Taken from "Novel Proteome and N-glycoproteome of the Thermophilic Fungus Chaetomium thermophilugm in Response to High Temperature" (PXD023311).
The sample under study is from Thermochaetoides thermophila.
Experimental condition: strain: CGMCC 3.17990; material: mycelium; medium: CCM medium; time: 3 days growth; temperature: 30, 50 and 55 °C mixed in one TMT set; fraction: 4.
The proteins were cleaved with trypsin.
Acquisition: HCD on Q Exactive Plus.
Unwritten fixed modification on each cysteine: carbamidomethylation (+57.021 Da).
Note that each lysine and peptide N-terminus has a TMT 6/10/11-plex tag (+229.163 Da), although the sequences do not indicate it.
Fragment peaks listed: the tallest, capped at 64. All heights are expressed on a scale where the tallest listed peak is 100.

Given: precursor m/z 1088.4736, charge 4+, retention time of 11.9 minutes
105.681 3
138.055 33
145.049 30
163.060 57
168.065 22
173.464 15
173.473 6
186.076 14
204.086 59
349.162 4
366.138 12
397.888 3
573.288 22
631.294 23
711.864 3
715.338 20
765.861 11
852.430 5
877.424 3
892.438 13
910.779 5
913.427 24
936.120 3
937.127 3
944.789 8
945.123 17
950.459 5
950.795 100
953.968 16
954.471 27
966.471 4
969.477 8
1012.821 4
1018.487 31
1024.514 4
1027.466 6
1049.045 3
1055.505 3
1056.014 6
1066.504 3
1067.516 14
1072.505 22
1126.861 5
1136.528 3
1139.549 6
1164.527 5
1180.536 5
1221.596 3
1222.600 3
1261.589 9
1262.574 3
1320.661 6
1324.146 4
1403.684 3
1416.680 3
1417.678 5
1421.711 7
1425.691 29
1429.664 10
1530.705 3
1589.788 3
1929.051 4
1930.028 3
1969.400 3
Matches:
1. GN(HexNAc2Hex8)FTNTPGVTPAPHNPQDHFNR selected as M+1 [good, 90%]
PTMs: an N-glycan of composition HexNAc2Hex8 on N2
Calculated mass: 4348.8704 Da
Protein match: Uncharacterized protein (CTHT_0064040, G0SEK2)
Fragment matches: y4 at 573.288, y7 at 913.427, y8 at 1027.466, y9 at 1164.527, y10 at 1261.589, y10(2+) at 631.294, y12 at 1429.664, y12(2+) at 715.338, y13 at 1530.705, y13(2+) at 765.861, y16(2+) at 892.438, HexNAc fragment oxonium at 138.055, HexNAc-2H2O oxonium at 168.065, HexNAc-H2O oxonium at 186.076, HexNAc oxonium at 204.086, HexHexNAc oxonium at 366.138, Y1(3+) at 950.795, Y2(3+) at 1018.487, Y3(3+) at 1072.505, Y5(3+) at 1180.536, Y0(2+) at 1324.146, Y1(2+) at 1425.691, int(PHN) at 349.162